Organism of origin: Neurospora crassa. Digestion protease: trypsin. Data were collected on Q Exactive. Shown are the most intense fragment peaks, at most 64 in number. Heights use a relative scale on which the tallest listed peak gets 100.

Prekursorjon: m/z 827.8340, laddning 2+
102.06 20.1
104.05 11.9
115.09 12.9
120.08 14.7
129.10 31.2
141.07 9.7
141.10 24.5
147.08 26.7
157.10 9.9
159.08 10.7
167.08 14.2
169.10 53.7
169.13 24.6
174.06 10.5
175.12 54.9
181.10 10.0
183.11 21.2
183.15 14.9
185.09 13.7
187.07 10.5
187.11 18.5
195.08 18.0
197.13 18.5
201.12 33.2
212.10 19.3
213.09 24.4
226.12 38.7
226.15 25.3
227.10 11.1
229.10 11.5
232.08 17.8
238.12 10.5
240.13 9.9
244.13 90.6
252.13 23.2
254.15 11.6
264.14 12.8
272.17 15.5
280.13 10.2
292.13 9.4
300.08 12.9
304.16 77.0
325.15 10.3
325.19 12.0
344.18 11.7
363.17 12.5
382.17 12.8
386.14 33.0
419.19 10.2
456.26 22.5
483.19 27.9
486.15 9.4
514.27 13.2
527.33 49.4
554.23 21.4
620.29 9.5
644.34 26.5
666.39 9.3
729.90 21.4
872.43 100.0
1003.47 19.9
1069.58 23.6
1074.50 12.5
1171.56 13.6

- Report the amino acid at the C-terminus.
  Arginine, symbol R.

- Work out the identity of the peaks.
  - imm. E, 102.06
- imm. M, 104.05
- b1, 174.06
- y1, 175.12
- y2, 304.16
- b3-H3PO4, 386.14
- y3, 419.19
- b4-H3PO4, 483.19
- b5-H3PO4, 554.23
- y5, 644.34
- y7, 872.43
- y8, 1003.47
- y9, 1074.50
- y10, 1171.56

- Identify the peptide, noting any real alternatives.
  #1 [Acetyl]-MET[Phospho]PAMPMPKDER (secure, 99%)

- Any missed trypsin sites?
  Missed sites: 1, after K10.

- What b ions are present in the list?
  b1.

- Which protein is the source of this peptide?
  Uncharacterized protein (NCU08959, Q7S797), residues 1 to 13.